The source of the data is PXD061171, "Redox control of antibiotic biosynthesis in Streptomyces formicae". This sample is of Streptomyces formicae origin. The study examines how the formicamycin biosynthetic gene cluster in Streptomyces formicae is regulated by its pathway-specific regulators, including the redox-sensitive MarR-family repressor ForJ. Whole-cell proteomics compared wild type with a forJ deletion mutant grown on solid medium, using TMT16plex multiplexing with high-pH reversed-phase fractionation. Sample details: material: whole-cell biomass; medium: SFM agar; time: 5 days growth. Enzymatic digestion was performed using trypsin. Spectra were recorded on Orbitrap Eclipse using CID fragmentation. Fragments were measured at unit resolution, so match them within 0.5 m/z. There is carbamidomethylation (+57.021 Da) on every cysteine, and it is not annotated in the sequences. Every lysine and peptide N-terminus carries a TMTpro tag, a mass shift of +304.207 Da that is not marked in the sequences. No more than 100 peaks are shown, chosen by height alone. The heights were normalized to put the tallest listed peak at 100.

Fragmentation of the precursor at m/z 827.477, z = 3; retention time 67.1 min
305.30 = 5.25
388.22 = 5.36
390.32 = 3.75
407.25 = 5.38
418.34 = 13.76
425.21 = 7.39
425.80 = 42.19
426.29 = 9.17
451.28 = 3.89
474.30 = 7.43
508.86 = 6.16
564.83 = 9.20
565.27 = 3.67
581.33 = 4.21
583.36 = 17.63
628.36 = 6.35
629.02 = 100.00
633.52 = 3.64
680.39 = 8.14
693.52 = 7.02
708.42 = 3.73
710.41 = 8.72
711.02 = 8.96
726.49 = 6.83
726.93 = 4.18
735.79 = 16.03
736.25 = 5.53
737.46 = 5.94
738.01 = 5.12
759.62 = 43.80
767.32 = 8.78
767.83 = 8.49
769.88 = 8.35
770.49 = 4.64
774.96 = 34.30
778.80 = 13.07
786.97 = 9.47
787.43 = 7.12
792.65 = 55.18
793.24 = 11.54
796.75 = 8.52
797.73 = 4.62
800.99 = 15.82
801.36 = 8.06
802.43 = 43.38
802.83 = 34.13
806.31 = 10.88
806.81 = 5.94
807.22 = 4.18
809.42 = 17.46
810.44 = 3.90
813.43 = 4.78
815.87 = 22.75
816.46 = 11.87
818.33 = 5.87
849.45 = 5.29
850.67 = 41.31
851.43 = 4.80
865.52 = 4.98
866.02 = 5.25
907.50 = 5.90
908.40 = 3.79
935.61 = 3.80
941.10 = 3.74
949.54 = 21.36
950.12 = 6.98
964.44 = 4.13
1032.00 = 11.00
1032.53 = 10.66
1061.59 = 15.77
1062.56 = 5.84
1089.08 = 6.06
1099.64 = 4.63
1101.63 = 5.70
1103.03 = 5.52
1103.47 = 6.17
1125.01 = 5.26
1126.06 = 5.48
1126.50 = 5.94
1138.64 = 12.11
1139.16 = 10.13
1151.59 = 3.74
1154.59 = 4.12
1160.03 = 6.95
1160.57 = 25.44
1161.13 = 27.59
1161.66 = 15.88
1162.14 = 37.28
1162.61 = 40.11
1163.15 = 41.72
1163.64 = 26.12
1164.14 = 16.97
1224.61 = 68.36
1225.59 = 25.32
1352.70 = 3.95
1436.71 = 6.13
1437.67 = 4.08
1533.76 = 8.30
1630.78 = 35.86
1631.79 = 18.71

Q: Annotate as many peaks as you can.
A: 583.36 (y(6)), 907.50 (y(9) +RPA), 964.44 (y(10) +G), 1061.59 (y(11) +P), 1224.61 (y(12) +Y), 1436.71 (y(14) +PD), 1533.76 (y(15) +P), 767.32 (y(15)^2+), 1630.78 (y(16) +P), 815.87 (y(16)^2+), 1032.00 (y(17)^2+ +K), 418.34 (b(1) +L), 850.67 (b(2) +K), 425.80 (b(2)^2+), 629.02 (b(6)^2+), 787.43 (b(9)^2+ +YPG), 865.52 (b(10)^2+ +R), 949.54 (b(12)^2+ +PA), 735.79 (b(15)^3+ +PPL), 1138.64 (b(16)^2+ +A), 802.43 (b(17)^3+ +E), 565.27 (y(6)-H2O), 390.32 (a(1)), 908.40 (y(9) isotope), 1062.56 (y(11) isotope), 1225.59 (y(12) isotope), 1437.67 (y(14) isotope), 1631.79 (y(16) isotope)

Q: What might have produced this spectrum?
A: LKPPPDYPGRPAPPLAEG
Confidence in the match: 0.99

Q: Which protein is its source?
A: Endonuclease III (nth, A0A291QCQ4), residues 364 to 381.

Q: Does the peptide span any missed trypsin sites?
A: None were missed.

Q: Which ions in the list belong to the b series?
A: b1, b2, b6, b9, b10, b12, b15, b16 and b17.